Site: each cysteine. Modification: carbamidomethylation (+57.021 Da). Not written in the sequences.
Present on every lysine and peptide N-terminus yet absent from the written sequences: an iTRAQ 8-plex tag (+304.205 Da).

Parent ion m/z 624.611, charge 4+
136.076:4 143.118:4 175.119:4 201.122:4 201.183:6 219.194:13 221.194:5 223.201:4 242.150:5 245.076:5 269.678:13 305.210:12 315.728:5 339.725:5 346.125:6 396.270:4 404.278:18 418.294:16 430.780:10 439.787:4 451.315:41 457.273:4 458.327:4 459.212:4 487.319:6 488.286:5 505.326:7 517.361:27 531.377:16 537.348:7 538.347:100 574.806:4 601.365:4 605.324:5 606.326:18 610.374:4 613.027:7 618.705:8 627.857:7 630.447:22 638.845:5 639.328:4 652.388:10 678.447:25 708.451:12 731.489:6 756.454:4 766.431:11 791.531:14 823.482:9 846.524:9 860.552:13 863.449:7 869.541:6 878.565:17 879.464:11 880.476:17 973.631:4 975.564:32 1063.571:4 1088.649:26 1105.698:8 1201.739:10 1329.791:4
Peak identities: 201.12 (internal IS), 242.15 (internal IQ), 245.08 (internal DE), 269.68 (y2++), 305.21 (cleaved tag), 346.13 (internal TDE), 404.28 (b1+), 451.32 (y1+), 517.36 (b2+), 538.35 (y2+), 574.81 (y8-H2O++), 630.45 (b3+), 638.85 (y9-H2O++), 639.33 (y9-NH3++), 708.45 (y4+), 731.49 (b4+), 823.48 (y5+), 846.52 (b5+), 975.56 (b6+), 1088.65 (b7+), 1201.74 (b8+), 1329.79 (b9+)
Candidate: VLLTDEIIQQNTDGISK (prob. 99%)
Theoretical neutral mass: 2494.4104 Da
Observed mass: 2494.415 Da
Stretches of unproven order: Q10-T12, G14-I15

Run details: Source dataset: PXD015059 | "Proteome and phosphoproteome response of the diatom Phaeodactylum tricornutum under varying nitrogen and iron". The sample material stems from Phaeodactylum tricornutum. Conditions of this sample: material: cells. Proteolysis: trypsin. Source instrument: LTQ Orbitrap Velos.